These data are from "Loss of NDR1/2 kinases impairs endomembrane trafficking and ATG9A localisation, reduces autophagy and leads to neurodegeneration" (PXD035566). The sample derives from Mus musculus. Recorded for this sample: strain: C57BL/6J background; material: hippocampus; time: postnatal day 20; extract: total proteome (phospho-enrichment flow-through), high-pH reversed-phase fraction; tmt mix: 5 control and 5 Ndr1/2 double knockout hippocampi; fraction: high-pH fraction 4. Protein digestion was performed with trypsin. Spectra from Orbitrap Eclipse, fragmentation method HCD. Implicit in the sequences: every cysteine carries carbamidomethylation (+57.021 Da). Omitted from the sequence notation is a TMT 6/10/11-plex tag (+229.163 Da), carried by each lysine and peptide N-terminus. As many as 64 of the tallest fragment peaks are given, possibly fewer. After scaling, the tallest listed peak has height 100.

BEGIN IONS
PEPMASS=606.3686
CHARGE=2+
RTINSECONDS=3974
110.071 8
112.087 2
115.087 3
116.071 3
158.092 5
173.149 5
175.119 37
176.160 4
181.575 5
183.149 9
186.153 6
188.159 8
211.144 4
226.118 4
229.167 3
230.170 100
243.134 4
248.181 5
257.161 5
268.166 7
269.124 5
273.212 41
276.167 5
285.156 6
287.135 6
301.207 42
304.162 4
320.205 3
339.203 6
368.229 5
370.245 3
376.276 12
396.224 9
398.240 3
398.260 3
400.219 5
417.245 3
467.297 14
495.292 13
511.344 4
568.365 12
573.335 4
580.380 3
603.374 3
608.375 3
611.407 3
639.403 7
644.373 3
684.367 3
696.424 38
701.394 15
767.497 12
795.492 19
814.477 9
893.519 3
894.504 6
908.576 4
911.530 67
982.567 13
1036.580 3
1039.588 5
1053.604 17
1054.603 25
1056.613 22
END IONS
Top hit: APLGAGVIER
Match probability: 99%
Chemical formula: C51[13C]4H95N14[15N]O15 | Precursor error: -0.8 ppm | Matched intensity: 72% | Taxon: Mus musculus | Measured neutral mass: 1210.723 Da | Order taken from the database: none
Peak annotations:
ion	m/z
immonium R-NH3	112.087
y1-NH3	158.092
y1	175.119
int(PL-CO)	183.149
int(PL)	211.144
tag ion	230.170
int(IE)	243.134
int(PLG)	268.166
a1	273.212
int(GAGV)	285.156
y2-NH3	287.135
b1	301.207
y2	304.162
int(PLGA)	339.203
int(PLGAG)	396.224
b2	398.260
y3-NH3	400.219
y3	417.245
int(PLGAGV)	495.292
b3	511.344
b4	568.365
y5	573.335
a5	611.407
b5	639.403
y6	644.373
y7-NH3	684.367
b6	696.424
y7	701.394
a7	767.497
b7	795.492
y8	814.477
y9-H2O	893.519
y9-NH3	894.504
b8	908.576
y9	911.530